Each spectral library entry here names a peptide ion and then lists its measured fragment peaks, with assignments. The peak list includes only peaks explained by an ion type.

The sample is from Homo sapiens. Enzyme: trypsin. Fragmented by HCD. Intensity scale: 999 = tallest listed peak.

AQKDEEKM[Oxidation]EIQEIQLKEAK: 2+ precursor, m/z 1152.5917
    129.102|602 y1-H2O
    200.103|203 b2
    329.183|147 y3-H2O
    347.194|212 y3
    443.224|250 b4
    475.287|409 y4
    572.270|211 b5
    588.370|240 y5
    701.308|264 b6
    716.430|310 y6
    958.557|144 y8
    1044.527|171 y17-NH3 2+
    1045.037|307 y17-NH3 2+ iso1
    1086.623|206 y9
    1120.591|441 precursor-CH4SO 2+
    1121.094|999 precursor-CH4SO 2+ iso1
    1143.583|174 precursor-H2O 2+
    1144.088|515 precursor-NH3 2+
    1199.706|175 y10
    1328.741|241 y11
Probability: 99%